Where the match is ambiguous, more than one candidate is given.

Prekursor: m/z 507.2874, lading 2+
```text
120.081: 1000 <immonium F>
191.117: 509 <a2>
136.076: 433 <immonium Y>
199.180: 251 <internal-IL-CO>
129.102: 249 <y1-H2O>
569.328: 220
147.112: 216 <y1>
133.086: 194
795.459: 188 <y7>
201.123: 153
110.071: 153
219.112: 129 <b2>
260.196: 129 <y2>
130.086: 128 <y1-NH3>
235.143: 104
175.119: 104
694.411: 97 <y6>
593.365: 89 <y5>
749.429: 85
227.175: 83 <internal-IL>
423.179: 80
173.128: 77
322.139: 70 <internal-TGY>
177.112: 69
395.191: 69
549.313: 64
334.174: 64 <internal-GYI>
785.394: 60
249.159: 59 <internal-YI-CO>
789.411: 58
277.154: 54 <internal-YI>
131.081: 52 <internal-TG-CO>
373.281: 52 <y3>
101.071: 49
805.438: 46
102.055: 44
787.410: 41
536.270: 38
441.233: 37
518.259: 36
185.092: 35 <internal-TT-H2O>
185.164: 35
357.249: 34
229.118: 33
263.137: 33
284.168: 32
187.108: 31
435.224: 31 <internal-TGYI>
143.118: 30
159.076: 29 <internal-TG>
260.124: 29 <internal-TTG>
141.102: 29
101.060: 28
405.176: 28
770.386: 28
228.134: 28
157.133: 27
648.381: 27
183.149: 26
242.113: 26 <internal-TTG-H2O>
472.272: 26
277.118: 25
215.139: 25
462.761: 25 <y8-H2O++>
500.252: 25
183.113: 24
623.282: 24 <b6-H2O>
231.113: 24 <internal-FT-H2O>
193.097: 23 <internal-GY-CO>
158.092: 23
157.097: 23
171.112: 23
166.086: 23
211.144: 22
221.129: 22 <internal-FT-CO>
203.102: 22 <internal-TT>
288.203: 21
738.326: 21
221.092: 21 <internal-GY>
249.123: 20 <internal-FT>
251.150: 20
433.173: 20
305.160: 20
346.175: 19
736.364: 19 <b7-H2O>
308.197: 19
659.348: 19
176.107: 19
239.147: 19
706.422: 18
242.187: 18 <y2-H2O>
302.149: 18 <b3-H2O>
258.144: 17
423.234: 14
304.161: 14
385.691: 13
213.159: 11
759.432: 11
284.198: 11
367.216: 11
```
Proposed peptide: AFTTGYILK [99%]
Molecular formula: C49H76N10O13
Calculated mass: 1012.5593 Da
Protein match: LD30467p (M1BP, Q9VHM3)
Position in protein: 343-351
Taxon: Drosophila melanogaster
Order not shown by the fragments: A1-F2, G5-Y6

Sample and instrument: The sample is from Drosophila melanogaster. Protease for the digest: trypsin. Mass spectrometer Q Exactive, fragmentation HCD.